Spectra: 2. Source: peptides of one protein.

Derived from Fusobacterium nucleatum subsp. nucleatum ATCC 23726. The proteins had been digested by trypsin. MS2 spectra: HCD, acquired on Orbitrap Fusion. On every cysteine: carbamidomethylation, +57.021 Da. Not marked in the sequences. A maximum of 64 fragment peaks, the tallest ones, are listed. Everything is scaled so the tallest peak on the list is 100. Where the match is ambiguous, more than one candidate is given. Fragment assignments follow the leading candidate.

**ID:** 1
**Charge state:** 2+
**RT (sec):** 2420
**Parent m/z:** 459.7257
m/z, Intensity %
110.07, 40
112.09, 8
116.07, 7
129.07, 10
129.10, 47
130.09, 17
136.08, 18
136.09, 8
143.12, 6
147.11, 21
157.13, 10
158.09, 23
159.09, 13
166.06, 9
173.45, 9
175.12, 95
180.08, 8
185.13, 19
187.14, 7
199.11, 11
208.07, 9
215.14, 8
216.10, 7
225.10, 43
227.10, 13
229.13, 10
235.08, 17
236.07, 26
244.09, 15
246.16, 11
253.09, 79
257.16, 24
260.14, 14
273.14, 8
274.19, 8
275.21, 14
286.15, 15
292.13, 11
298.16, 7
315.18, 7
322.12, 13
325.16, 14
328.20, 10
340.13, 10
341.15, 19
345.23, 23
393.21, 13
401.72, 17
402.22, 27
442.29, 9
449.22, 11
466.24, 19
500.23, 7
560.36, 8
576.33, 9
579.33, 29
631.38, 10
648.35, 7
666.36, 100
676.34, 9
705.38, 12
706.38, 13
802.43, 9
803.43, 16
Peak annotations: 175.12 is y1+ +R, 466.24 is y3+ +YQ, 579.33 is y4+ +L, 666.36 is y5+ +S, 253.09 is b2+ +DH, 340.13 is b3+ +S, 158.09 is y1-NH3+, 286.15 is y2-NH3+, 449.22 is y3-NH3+, 648.35 is y5-H2O+, 393.21 is y6-H2O++, 235.08 is b2-H2O+, 322.12 is b3-H2O+, 225.10 is a2+, 292.13 is internal YQ, 110.07 is imm H, 112.09 is imm R-NH3, 136.08 is imm Y
Leading candidate: DHSLYQR - very strong, 99%

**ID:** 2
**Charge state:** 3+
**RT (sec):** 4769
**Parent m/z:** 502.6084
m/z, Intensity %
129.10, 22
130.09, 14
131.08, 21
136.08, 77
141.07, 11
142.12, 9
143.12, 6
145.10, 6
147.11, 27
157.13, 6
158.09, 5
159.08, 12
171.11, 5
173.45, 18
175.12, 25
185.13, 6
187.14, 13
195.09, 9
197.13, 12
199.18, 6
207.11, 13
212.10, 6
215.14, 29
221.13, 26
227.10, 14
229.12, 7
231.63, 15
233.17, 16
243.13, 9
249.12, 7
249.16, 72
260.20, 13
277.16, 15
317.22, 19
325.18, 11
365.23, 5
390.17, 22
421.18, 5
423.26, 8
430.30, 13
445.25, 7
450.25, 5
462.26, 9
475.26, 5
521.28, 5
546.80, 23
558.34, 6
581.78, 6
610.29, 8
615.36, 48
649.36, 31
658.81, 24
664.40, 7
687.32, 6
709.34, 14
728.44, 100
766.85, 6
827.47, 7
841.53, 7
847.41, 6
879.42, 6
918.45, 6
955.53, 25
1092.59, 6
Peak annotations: 147.11 is y1+ +K, 260.20 is y2+ +L, 317.22 is y3+ +G, 430.30 is y4+ +L, 664.40 is y6+ +YA, 827.47 is y7+ +Y, 955.53 is y9+ +GA, 1092.59 is y10+ +H, 546.80 is y10++, 159.08 is b2+ +GT, 129.10 is y1-H2O+, 130.09 is y1-NH3+, 141.07 is b2-H2O+, 212.10 is b3-H2O+, 131.08 is a2+, 136.08 is imm Y
Leading candidate: GTAALHGAYYALGLK - very strong, 99%

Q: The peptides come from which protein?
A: UDP-4-keto-6-deoxy-N-acetylglucosamine 4-aminotransferase (pseC, D5RFF7).

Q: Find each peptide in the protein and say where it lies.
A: GTAALHGAYYALGLK (56-70), DHSLYQR (256-262).

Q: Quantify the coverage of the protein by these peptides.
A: They cover 6% of the protein, 22 of its 400 residues.